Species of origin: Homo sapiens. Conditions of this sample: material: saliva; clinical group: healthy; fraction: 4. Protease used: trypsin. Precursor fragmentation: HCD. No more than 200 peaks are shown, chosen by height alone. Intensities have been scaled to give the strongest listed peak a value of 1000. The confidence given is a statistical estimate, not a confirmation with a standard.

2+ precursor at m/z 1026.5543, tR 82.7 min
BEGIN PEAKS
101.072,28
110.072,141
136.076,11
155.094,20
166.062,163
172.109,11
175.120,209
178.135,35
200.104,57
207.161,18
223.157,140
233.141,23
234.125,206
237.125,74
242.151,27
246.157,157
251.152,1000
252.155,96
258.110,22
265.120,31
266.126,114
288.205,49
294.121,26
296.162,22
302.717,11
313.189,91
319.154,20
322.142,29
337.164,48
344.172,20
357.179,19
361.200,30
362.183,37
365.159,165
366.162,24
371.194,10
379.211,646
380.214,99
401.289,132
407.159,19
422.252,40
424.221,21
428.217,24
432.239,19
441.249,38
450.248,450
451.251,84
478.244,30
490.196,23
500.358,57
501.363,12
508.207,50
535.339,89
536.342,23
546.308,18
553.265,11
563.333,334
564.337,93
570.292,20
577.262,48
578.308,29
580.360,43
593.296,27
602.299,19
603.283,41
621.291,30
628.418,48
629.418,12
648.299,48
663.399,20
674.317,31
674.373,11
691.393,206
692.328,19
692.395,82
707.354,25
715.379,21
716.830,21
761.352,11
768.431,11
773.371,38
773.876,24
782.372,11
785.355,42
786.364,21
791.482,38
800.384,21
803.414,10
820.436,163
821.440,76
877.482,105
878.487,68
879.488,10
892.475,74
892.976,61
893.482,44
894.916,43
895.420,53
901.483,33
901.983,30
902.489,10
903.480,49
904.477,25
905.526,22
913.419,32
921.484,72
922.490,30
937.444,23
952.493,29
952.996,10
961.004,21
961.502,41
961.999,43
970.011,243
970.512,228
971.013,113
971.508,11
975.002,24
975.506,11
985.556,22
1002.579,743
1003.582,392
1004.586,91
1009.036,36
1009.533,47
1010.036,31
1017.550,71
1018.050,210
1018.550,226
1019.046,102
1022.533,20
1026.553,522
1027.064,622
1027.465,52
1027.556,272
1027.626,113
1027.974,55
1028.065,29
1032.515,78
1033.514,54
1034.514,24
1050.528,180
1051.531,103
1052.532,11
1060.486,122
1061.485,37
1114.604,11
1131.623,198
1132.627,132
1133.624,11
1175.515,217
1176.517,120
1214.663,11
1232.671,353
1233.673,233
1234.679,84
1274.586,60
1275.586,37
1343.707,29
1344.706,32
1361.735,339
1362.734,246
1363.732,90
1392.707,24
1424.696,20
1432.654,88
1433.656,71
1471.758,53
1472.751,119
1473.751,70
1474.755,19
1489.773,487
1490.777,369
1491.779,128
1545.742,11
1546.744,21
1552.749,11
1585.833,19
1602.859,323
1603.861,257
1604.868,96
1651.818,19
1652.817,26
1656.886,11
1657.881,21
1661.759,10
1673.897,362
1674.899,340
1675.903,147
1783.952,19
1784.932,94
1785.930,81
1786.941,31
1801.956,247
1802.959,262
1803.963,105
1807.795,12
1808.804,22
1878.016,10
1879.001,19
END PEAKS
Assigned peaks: 101.072: imm. Q, 110.072: imm. H, 136.076: imm. Y, 172.109: QA-CO internal, 175.120: y1+, 200.104: QA internal, 223.157: a2+, 233.141: b2-H2O+, 242.151: LQ internal, 251.152: b2+, 252.155: b2+ isotope, 258.110: QE internal, 266.126: HQ internal, 288.205: y2+, 313.189: QAL internal, 337.164: HQA internal, 361.200: b3-H2O+, 362.183: b3-NH3+, 371.194: LQE internal, 379.211: b3+, 380.214: b3+ isotope, 401.289: y3+, 422.252: a4+, 432.239: b4-H2O+, 441.249: QALQ internal, 450.248: b4+, 451.251: b4+ isotope, 500.358: y4+, 501.363: y4+ isotope, 535.339: a5+, 536.342: a5+ isotope, 546.308: b5-NH3+, 563.333: b5+, 564.337: b5+ isotope, 602.299: PNYQV internal, 628.418: y5+, 629.418: y5+ isotope, 663.399: a6+, 691.393: b6+, 692.395: b6+ isotope, 715.379: PNYQVL internal, 791.482: y6+, 803.414: b7-NH3+, 820.436: b7+, 821.440: b7+ isotope, 892.475: y15-H2O++, 892.976: y15-H2O++ isotope, 893.482: y15-H2O++ 2nd isotope, 901.483: y15++, 901.983: y15++ isotope, 902.489: y15++ 2nd isotope, 903.480: b8-H2O+, 904.477: b8-H2O+ isotope, 905.526: y7+, 921.484: b8+, 922.490: b8+ isotope, 961.004: y16-H2O++, 961.502: y16-NH3++, 961.999: y16-NH3++ isotope, 970.011: y16++, 970.512: y16++ isotope, 971.013: y16++ 2nd isotope, 971.508: y16++ 3rd isotope, 985.556: y8-NH3+, 1002.579: y8+, 1003.582: y8+ isotope, 1004.586: y8+ 2nd isotope, 1017.550: p-H2O++, 1022.533: a9+, 1026.553: p++, 1032.515: b9-H2O+, 1033.514: b9-H2O+ isotope, 1034.514: b9-H2O+ 2nd isotope, 1050.528: b9+, 1051.531: b9+ isotope, 1052.532: b9+ 2nd isotope, 1114.604: y9-NH3+, 1131.623: y9+, 1132.627: y9+ isotope, 1133.624: y9+ 2nd isotope, 1214.663: y10-H2O+, 1232.671: y10+, 1233.673: y10+ isotope, 1234.679: y10+ 2nd isotope, 1343.707: y11-H2O+, 1344.706: y11-H2O+ isotope, 1424.696: b12+, 1471.758: y12-H2O+, 1472.751: y12-NH3+, 1473.751: y12-NH3+ isotope, 1474.755: y12-NH3+ 2nd isotope, 1489.773: y12+, 1490.777: y12+ isotope, 1491.779: y12+ 2nd isotope, 1552.749: b13+, 1585.833: y13-NH3+, 1602.859: y13+, 1603.861: y13+ isotope, 1604.868: y13+ 2nd isotope, 1651.818: b14+, 1652.817: b14+ isotope, 1673.897: y14+, 1674.899: y14+ isotope, 1675.903: y14+ 2nd isotope, 1783.952: y15-H2O+, 1784.932: y15-NH3+, 1785.930: y15-NH3+ isotope, 1786.941: y15-NH3+ 2nd isotope, 1801.956: y15+, 1802.959: y15+ isotope, 1803.963: y15+ 2nd isotope
Top hit: LHQALQETEPNYQVLIR (0.99)
Modified residues: none | Calculated monoisotopic mass: 2051.0800 Da | Error: +6.8 ppm | Bond coverage: 16 of 16 | Protein: Annexin A9 (ANXA9, O76027) | Residues: 279-295 | Organism: Homo sapiens | Measured neutral mass: 2051.094 Da | Stretches of unproven order: none